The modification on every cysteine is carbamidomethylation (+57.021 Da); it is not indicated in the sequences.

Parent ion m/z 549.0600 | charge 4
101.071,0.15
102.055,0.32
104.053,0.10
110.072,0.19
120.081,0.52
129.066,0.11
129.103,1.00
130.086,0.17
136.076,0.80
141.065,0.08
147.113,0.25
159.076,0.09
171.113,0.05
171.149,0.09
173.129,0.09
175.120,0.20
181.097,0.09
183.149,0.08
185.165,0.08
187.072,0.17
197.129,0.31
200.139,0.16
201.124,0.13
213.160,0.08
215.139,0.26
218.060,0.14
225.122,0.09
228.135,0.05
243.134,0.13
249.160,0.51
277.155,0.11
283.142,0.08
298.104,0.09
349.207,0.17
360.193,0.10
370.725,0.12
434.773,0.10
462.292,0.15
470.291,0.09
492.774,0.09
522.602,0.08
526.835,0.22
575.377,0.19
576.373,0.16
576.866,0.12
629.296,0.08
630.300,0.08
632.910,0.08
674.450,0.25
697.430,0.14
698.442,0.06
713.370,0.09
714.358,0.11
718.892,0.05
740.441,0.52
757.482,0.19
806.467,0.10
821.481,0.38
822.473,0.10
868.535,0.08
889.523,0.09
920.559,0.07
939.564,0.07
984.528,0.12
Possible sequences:
1. EIEGEEIEIVLAKPPDKKR (high, 99%)
PTMs: none
Formula: C97H165N25O32
Theoretical neutral mass: 2192.2052 Da
Precursor error: +2.6 ppm
Cleavages seen: 9 of 18
From protein: Heterogeneous nuclear ribonucleoprotein R (HNRNPR, O43390)
Position in protein: 398-416
Measured neutral mass: 2192.211 Da
Order taken from the database: E1-I2, E3-I7, P14-K18
Annotation: y1 = 175.12, y6 = 740.44, y6²⁺ = 370.73, y7 = 868.54, y7²⁺ = 434.77, y8 = 939.56, y8²⁺ = 470.29, y9²⁺ = 526.84, y10²⁺ = 576.37, y11²⁺ = 632.91, y12²⁺ = 697.43, b2 = 243.13, b2-H2O = 225.12, a1 = 102.06, a2 = 215.14

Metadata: Taxon: Homo sapiens. Experimental condition: material: peripheral blood mononuclear cells; treatment: inflammatory stimulation plus dexamethasone; extract: nuclear proteins; method: Q Exactive LC-MS/MS. Enzyme used for proteolysis: trypsin. These are HCD spectra.